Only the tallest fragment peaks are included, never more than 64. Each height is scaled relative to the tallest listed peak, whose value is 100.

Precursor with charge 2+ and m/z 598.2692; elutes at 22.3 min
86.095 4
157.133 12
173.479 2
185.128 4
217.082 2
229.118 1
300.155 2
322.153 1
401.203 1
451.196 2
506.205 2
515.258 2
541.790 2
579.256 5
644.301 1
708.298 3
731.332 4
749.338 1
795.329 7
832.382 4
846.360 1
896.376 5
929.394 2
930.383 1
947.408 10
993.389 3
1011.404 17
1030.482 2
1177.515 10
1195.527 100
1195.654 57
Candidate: ALDTSEQERM(+15.99)
Confidence: 99%
Bond coverage: 8 of 9
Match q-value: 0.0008
Protein match: E3 ubiquitin-protein ligase RFWD3 (RFWD3, Q6PCD5)
Location: 349-358
Taxon: Homo sapiens
Stretches of unproven order: A1-L2
Peaks accounted for: y2 = 322.15, y3 = 451.20, y4 = 579.26, y5 = 708.30, y6 = 795.33, y7 = 896.38, y8 = 1011.40, y8 2+ = 506.21, b2 = 185.13, b3 = 300.16, b4 = 401.20, b9 = 1030.48, y4-CH4SO = 515.26, y5-CH4SO = 644.30, y6-CH4SO = 731.33, y7-CH4SO = 832.38, y8-CH4SO = 947.41, y8-H2O = 993.39, a2 = 157.13, parent = 1195.53, L/I immonium = 86.10

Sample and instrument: The sample is from Homo sapiens. Sample conditions: run type: fraction series; strain: SK-N-MC expressing HLA-A*02:01; material: cells; health: Ewing sarcoma; treatment: untreated; extract: HLA class I peptides (bb7.2 immunoprecipitation); fraction: 1. Which protease was used? None; the peptides were measured undigested. Acquisition instrument: Orbitrap Fusion.